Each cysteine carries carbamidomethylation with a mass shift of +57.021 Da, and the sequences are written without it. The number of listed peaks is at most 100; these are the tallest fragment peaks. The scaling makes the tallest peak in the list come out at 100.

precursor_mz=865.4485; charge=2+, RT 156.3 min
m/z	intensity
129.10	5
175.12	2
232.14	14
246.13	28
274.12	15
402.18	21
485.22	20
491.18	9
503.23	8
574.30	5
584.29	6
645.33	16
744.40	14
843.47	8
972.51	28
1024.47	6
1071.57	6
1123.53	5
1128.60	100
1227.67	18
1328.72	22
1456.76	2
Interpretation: CLQTVGVEVVALNDGR
Posterior probability: 0.99
Mods: only the fixed ones
Calculated mass: 1728.8829 Da
Error: -0.2 ppm
Bonds covered: 12 of 15
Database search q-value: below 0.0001
From protein: Chemotaxis protein (PP_4393, Q88ER0)
Taxon: Pseudomonas putida
Precursor neutral mass: 1728.882 Da
Residues the ladder does not order: C1-L2, L12-D14
Annotation:
y1: 175.12
y2: 232.14
a2: 246.13
b2: 274.12
b3: 402.18
b4-18: 485.22
b4: 503.23
y5: 574.30
b5-18: 584.29
y6: 645.33
y7: 744.40
y8: 843.47
y9: 972.51
y10: 1071.57
y11: 1128.60
y12: 1227.67
y13: 1328.72

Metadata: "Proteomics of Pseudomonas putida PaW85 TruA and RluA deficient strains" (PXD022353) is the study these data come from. The sample was sourced from Pseudomonas putida KT2440. The sample: strain: PaW85 (KT2440 isogenic); material: whole cells; genotype: truA deletion; medium: M9 glucose + casamino acids; time: mid-log phase. Proteolysis: trypsin. Measurements were performed with LTQ Orbitrap XL as the instrument.